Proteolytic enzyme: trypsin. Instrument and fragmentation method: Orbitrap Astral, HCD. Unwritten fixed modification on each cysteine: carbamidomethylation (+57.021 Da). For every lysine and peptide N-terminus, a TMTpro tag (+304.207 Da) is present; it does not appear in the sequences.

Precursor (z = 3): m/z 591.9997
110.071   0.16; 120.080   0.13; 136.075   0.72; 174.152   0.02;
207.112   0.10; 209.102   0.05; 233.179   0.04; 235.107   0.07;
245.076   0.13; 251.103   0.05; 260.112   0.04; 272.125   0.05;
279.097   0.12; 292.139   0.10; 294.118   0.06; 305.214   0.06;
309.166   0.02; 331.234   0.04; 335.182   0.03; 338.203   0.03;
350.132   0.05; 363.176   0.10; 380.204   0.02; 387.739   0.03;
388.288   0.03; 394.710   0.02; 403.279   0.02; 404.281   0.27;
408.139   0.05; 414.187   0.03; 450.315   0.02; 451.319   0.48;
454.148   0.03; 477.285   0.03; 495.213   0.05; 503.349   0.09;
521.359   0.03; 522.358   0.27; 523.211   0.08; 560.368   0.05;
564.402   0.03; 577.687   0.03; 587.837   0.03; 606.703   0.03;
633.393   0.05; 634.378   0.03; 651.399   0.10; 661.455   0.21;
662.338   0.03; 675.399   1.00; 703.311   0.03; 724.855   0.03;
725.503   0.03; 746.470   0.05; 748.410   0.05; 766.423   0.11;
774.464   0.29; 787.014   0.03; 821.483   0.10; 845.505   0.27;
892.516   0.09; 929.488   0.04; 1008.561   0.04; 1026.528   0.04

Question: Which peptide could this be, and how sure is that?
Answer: VVGDVAYDEAK
Confidence in the match: secure
Could also be: none close

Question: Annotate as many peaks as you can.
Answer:
mz,ion
136.08,imm Y
207.11,AY-CO internal
235.11,AY internal
245.08,DE internal
251.10,YD-CO internal
272.13,VGD internal
279.10,YD internal
305.21,cleaved tag
350.13,AYD internal
404.28,b1
408.14,YDE internal
451.32,y1
503.35,b2
522.36,y2
560.37,b3
633.39,y3-H2O
634.38,y3-NH3
651.40,y3
675.40,b4
746.47,a5
748.41,y4-H2O
766.42,y4
774.46,b5
845.51,b6
929.49,y5
1008.56,b7

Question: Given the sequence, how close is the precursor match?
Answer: The m/z should be 592.0008 in theory, so the error is -1.9 ppm.

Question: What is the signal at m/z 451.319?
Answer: Ion: y1. m/z: 451.319. Corresponds to the last residue (K), charge 1+.

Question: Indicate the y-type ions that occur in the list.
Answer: y1, y2, y3, y4 and y5.